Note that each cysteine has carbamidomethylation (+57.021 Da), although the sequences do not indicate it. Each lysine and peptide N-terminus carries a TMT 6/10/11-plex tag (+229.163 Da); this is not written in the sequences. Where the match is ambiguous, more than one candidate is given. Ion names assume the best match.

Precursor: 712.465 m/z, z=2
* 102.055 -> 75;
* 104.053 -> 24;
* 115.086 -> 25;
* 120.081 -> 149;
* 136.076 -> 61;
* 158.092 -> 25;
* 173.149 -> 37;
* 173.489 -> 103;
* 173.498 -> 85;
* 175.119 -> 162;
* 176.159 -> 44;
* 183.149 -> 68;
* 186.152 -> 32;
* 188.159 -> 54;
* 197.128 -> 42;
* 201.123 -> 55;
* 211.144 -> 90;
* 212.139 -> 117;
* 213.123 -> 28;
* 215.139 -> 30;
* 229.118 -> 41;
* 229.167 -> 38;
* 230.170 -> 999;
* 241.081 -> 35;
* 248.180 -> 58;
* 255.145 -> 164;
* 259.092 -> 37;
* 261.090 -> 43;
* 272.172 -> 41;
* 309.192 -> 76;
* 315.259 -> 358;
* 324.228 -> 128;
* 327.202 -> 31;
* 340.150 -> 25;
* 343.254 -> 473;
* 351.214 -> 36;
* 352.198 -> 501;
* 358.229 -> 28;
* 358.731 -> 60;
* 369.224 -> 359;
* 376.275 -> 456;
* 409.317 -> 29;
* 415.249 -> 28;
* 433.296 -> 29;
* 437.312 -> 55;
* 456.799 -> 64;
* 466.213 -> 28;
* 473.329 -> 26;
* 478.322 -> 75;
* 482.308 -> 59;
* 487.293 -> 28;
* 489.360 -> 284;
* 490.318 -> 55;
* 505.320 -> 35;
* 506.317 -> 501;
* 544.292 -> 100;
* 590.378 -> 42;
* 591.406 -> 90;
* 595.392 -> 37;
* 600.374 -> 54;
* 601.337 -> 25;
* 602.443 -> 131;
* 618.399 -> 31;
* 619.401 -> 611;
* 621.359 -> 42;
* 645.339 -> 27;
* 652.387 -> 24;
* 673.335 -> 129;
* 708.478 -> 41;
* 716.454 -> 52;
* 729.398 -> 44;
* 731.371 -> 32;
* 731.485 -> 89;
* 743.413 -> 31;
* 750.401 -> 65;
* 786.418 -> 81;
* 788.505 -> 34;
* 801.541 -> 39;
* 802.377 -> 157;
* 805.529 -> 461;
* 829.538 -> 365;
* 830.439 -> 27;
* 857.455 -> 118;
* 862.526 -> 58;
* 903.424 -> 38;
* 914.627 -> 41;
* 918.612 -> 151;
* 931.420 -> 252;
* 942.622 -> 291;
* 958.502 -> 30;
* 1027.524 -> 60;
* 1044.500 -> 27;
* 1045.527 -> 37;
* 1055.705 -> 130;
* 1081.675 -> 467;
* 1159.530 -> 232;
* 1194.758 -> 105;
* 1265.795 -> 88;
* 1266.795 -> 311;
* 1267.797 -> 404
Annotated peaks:
imm(Y): 136.076
y1-NH3: 158.092
y1: 175.119
int. LP-CO: 183.149
int. LP: 211.144
whole tag: 230.170
y2-NH3: 255.145
y2: 272.172
a1: 315.259
int. LPL: 324.228
b1: 343.254
y3-H2O: 351.214
y3-NH3: 352.198
y3: 369.224
int. LPLL: 437.312
a2: 478.322
y4: 482.308
int. YLPL: 487.293
b2: 506.317
a3: 591.406
y5: 595.392
b3: 619.401
y6: 708.478
b4: 716.454
y7-NH3: 788.505
a5: 801.541
y7: 805.529
b5: 829.538
a6: 914.627
y8: 918.612
b6: 942.622
b7: 1055.705
y9: 1081.675
Best match: IYLPLLLPPR
Reliability: 0.99
Also possible: none
Modifications: only the fixed ones
Bond coverage: 9 of 9
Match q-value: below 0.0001
Probably co-isolated: GAGEEEEIDIMELLK [z=3] - b2 358.229, y1 376.275, b3 415.249, y2 489.360, b4 544.292, y3 602.443, b5 673.335, y4 731.485, b6 802.377, y5 862.526, b7 931.420, b8 1044.500, b9 1159.530

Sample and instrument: The sample derives from Sus scrofa domesticus. Peptides were produced with trypsin as the protease. Acquisition details: instrument Orbitrap Fusion, fragmentation HCD.